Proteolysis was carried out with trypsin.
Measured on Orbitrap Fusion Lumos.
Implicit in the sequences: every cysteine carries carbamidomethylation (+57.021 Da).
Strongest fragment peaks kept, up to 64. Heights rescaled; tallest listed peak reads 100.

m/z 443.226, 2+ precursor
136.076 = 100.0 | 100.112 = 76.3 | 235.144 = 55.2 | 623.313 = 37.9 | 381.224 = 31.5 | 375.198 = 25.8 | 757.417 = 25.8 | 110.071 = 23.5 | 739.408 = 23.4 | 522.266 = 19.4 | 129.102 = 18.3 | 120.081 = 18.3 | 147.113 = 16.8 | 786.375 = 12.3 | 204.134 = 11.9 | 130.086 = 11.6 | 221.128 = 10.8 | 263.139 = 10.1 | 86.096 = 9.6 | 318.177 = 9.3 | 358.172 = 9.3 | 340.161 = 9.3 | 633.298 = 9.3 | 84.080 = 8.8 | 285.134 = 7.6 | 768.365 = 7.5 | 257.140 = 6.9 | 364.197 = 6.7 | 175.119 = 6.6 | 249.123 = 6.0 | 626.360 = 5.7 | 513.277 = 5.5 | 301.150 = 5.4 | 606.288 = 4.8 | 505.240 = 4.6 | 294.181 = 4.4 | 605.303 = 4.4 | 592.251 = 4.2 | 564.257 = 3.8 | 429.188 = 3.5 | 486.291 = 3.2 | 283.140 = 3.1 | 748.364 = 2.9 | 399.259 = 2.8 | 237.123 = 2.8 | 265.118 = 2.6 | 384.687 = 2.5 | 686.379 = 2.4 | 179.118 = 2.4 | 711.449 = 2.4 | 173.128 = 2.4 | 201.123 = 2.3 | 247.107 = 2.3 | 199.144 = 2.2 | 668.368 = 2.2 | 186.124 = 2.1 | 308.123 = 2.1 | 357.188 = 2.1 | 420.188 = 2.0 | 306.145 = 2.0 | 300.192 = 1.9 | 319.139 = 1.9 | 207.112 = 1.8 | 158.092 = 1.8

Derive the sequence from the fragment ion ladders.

Precursor at m/z 443.226 and 2+, hence neutral mass 884.437 Da.

y ladder, starting at 19.018 for water plus a proton, read from the C-terminus:
y1 147.113: +128.095 = K
y2 204.134: +57.021 = G
y3 318.177: +114.043 = N
y4 375.198: +57.021 = G
y5 522.266: +147.068 = F
y6 623.313: +101.047 = T
y7 786.375: +163.062 = Y
End of the y ladder to MH+: 99.07 = V

So the match is VYTFGNGK, and its mass works out to 884.439 Da.

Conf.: near certain
Assigned peaks:
y1: 147.113
y2: 204.134
y3: 318.177
y4: 375.198
y5: 522.266
y6: 623.313
y7: 786.375
b2: 263.139
y1-H2O: 129.102
y1-NH3: 130.086
y2-H2O: 186.124
y3-NH3: 301.150
y4-H2O: 357.188
y4-NH3: 358.172
y5-NH3: 505.240
y6-H2O: 605.303
y6-NH3: 606.288
y7-H2O: 768.365
y7-H2O++: 384.687
a2: 235.144
int. TF-CO: 221.128
int. YT-CO: 237.123
int. YT-H2O: 247.107
int. TF: 249.123
int. YT: 265.118
int. TFG: 306.145
int. FGN: 319.139
int. TFGN: 420.188
imm K-NH3: 84.080
imm F: 120.081
imm Y: 136.076